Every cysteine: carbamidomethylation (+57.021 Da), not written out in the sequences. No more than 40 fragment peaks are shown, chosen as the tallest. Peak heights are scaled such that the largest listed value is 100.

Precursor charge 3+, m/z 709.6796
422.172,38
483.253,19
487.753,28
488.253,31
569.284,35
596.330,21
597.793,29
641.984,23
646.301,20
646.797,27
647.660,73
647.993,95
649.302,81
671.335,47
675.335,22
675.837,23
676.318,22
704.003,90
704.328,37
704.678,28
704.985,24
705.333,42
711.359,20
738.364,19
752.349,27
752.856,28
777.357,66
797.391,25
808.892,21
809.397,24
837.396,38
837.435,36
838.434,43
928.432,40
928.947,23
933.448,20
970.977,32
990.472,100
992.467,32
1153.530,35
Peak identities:
y9	990.47
y17^3 iso1	647.99
parent-17^3	704.00
y5	649.30
y17^3	647.66
y6	777.36
y18^3	671.34
y3	422.17
b8	837.44
b10^2	569.28
y10	1153.53
y17^2	970.98
b9^2 iso1	488.25
b11^2	597.79
b9^2	487.75
y13^2 iso1	752.86
y13^2	752.35
y14^2 iso1	809.40
b13^2	675.84
y14^2	808.89
y8	933.45
b7	738.36
Possible identities:
1. DALT(-18.01)QINVHYGGVQNLCSR, probability 70%
2. D(-18.01)ALTQINVHYGGVQNLCSR, probability 15%
Positional isomers that this scan does not fully resolve.
Neutral mass: 2126.017 Da

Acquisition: Sample details: organism: Macaca fascicularis; material: sperm. Proteins were digested with trypsin. Tandem mass spectra were obtained on timsTOF Pro.